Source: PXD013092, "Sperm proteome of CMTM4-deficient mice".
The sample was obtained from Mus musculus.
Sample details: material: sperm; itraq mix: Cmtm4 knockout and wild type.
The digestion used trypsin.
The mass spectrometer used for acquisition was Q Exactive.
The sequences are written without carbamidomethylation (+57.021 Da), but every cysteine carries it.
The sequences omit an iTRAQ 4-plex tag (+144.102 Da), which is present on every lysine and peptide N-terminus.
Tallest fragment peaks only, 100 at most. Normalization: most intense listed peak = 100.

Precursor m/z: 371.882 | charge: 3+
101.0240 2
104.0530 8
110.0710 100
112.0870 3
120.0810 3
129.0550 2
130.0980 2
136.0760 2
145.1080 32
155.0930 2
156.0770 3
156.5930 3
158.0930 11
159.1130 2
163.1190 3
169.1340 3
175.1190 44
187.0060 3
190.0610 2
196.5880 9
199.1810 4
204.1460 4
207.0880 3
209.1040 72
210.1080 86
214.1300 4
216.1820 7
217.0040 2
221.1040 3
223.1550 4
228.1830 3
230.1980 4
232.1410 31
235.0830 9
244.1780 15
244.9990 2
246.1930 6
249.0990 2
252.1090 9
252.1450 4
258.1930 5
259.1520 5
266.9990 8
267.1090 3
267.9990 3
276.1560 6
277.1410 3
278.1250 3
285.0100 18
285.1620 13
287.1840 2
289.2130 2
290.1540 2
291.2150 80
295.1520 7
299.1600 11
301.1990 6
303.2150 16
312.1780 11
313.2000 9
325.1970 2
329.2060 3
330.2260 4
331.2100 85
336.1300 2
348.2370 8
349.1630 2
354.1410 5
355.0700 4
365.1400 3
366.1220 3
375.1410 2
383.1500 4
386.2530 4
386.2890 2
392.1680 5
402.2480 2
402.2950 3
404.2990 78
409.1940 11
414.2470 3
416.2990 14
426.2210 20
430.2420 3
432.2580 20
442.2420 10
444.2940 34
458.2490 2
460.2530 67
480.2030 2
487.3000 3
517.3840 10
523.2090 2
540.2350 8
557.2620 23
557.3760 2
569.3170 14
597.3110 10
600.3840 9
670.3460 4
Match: SVIIMNHR (confidence 99%)
Calculated monoisotopic mass: 1112.6246 Da; Explained intensity: 40%; Bonds covered: 7 of 7; Source protein: Lysocardiolipin acyltransferase 1 (Lclat1, Q3UN02); Protein positions: 79-86; Organism: Mus musculus; Observed mass: 1112.624 Da; Order not fixed by the main ion series: none
Identified fragments: 110.0710: immonium H; 331.2100: b2; 175.1190: y1; 444.2940: b3; 145.1080: cleaved tag; 232.1410: b1; 557.2620: y4; 426.2210: y3; 303.2150: a2; 416.2990: a3; 312.1780: y2; 409.1940: y3-NH3; 158.0930: y1-NH3; 313.2000: b2-H2O; 540.2350: y4-NH3; 104.0530: immonium M; 295.1520: y2-NH3; 670.3460: y5; 204.1460: a1; 383.1500: MNH internal; 112.0870: immonium R-NH3; 156.5930: y2 2+; 557.3760: b4